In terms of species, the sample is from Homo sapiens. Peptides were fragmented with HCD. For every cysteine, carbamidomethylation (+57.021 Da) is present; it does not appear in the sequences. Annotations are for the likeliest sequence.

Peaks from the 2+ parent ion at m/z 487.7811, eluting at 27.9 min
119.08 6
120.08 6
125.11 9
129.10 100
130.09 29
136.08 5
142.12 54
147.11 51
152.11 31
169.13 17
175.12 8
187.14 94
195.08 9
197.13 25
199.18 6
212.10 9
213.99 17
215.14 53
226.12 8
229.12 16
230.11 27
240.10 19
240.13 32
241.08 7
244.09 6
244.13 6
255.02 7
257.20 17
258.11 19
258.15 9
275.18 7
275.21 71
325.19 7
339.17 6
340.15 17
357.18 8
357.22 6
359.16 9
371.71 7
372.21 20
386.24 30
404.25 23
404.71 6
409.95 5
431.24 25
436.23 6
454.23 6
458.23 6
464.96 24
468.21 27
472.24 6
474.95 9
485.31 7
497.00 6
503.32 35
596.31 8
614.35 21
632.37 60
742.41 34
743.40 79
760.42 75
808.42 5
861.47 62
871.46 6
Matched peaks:
| m/z | ion |
|---|---|
| 147.11 | y1 |
| 275.21 | y2 |
| 404.25 | y3 |
| 503.32 | y4 |
| 632.37 | y5 |
| 760.42 | y6 |
| 861.47 | y7 |
| 431.24 | y7++ |
| 215.14 | b2 |
| 472.24 | b4 |
| 129.10 | y1-H2O |
| 130.09 | y1-NH3 |
| 257.20 | y2-H2O |
| 386.24 | y3-H2O |
| 485.31 | y4-H2O |
| 614.35 | y5-H2O |
| 742.41 | y6-H2O |
| 743.40 | y6-NH3 |
| 371.71 | y6-H2O++ |
| 372.21 | y6-NH3++ |
| 197.13 | b2-H2O |
| 325.19 | b3-H2O |
| 454.23 | b4-H2O |
| 187.14 | a2 |
| 212.10 | int(TQ-H2O) |
| 229.12 | int(EV) |
| 230.11 | int(TQ) |
| 240.10 | int(QE-H2O) |
| 240.13 | int(EK-H2O) |
| 258.11 | int(QE) |
| 258.15 | int(EK) |
| 339.17 | int(QEV-H2O) |
| 357.18 | int(QEV) |
| 357.22 | int(VEK) |
| 359.16 | int(TQE) |
| 458.23 | int(TQEV) |
ID: LTQEVEKK
Confidence: 99%
Modifications: none
Chemical formula: C42H75N11O15
Theoretical neutral mass: 973.5444 Da
Protein: ETS-related transcription factor Elf-1 (ELF1, P32519)
Species: Homo sapiens
Neutral mass: 973.548 Da
Residues whose order the peaks leave open: none